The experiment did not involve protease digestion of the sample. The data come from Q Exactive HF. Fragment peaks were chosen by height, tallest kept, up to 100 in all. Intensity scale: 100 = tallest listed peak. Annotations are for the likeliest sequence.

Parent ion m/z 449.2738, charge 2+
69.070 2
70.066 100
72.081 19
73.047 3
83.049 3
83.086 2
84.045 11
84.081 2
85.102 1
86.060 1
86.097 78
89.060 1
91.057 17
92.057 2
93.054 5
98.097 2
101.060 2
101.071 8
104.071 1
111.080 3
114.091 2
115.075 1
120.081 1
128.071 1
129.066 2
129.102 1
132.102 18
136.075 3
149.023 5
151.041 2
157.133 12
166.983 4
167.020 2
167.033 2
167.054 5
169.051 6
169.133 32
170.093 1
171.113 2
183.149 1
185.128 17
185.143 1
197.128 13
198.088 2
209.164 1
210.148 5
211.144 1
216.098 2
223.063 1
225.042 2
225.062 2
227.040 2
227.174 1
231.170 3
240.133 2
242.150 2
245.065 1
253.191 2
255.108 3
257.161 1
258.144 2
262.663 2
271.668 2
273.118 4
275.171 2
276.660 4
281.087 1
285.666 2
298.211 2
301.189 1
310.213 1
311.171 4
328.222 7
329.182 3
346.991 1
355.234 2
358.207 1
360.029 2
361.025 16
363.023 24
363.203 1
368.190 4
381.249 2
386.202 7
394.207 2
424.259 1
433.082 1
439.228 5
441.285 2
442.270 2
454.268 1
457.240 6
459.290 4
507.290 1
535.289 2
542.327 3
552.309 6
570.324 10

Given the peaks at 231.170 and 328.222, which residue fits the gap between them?
For a gap of 97.052, the match is proline (P), with residue mass 97.053.

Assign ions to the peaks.
132.102 → y1
231.170 → y2
328.222 → y3
185.128 → b2
298.211 → b3
355.234 → b4
442.270 → b5
570.324 → b6
114.091 → y1-H2O
310.213 → y3-H2O
424.259 → b5-H2O
552.309 → b6-H2O
157.133 → a2
542.327 → a6
169.133 → internal PV-CO
171.113 → internal IG
197.128 → internal PV
198.088 → internal SQ-H2O
216.098 → internal SQ
240.133 → internal IGS-H2O
242.150 → internal AIG
255.108 → internal GSQ-H2O
258.144 → internal IGS
273.118 → internal GSQ
329.182 → internal AIGS
386.202 → internal IGSQ
70.066 → immonium P
72.081 → immonium V
84.045 → immonium Q-NH3
86.097 → immonium L/I
101.071 → immonium Q

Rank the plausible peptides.
#1 IAIGSQPVL	95%

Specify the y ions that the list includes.
y1, y2 and y3.